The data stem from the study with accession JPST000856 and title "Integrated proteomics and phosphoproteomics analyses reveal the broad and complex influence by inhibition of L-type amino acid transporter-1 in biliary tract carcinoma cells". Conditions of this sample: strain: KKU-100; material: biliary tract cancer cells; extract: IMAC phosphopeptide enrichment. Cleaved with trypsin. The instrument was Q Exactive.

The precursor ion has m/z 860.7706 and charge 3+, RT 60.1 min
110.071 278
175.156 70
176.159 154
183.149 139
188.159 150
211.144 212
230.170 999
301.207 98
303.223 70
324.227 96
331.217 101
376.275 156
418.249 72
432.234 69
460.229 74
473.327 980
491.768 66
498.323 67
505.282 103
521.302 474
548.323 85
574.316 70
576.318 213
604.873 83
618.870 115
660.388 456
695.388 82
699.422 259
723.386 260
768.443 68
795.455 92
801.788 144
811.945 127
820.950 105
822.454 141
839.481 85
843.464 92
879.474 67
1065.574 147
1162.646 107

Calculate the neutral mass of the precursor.
2579.290 Da = 3 × (m/z − 1.00728).

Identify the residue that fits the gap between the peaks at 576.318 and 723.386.
With a residue mass of 147.068, phenylalanine (F) matches the gap of 147.068.

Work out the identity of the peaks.
y1 +K(tmt)	376.275
y2 +P	473.327
y4 +PE	699.422
b1 +(tmt)-T	331.217
b2 +S	418.249
b3 +S	505.282
b4 +A	576.318
b5 +F	723.386
b6 +V	822.454
b7 +G	879.474
b8²⁺ +K(tmt)	618.870
y5-H3PO4	768.443
y6-H3PO4	839.481
y6-H2O²⁺	460.229
y8-H3PO4	1065.574
b9-H3PO4²⁺	660.388
a1	303.223
a4	548.323
a5	695.388
intact tag	230.170

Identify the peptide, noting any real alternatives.
(tmt)-TSSAFVGK(tmt)T(ph)PEAS(ph)PEPK(tmt) - firm, 99%

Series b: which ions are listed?
b1, b2, b3, b4, b5, b6, b7 and b8.

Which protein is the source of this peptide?
26S proteasome non-ATPase regulatory subunit 1 (PSMD1, Q99460), residues 303 to 319.